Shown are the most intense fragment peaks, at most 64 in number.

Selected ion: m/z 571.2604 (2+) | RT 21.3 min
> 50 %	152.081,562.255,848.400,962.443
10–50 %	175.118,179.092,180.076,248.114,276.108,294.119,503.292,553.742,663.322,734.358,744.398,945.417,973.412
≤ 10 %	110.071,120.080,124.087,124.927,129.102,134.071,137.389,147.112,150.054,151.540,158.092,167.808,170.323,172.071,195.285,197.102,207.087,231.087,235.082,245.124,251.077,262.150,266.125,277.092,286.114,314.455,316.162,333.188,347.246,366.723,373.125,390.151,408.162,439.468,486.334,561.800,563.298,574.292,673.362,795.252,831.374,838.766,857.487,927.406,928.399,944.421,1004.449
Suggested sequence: [Acetyl]-HNNAC[Carbamidomethyl]GLASR, 90%
Chemical formula: C44H72N18O16S; Theoretical neutral mass: 1140.5094 Da; Precursor error: -2.8 ppm; Share of listed intensity explained: 69%; Species: Flavobacterium johnsoniae
Explained peaks: 110.071 = imm. H, 152.081 = a1, 158.092 = y1-NH3, 175.118 = y1, 180.076 = b1, 245.124 = y2-NH3, 262.150 = y2, 266.125 = a2, 276.108 = b2-H2O, 277.092 = b2-NH3, 294.119 = b2, 316.162 = y3-NH3, 333.188 = y3, 390.151 = b3-H2O, 408.162 = b3, 503.292 = y5, 562.255 = precursor-H2O^2, 663.322 = y6, 734.358 = y7, 831.374 = y8-NH3, 848.400 = y8, 945.417 = y9-NH3, 962.443 = y9

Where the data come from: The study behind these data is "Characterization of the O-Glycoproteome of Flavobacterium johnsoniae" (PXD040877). The biological material was derived from Flavobacterium johnsoniae UW101. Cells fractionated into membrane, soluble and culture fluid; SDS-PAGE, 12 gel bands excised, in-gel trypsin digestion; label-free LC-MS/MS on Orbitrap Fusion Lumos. Conditions of this sample: strain: UW101; extract: SDS-PAGE gel bands, trypsin digest. The proteins had been digested by trypsin. Mass spectrometer used: Orbitrap Fusion Lumos.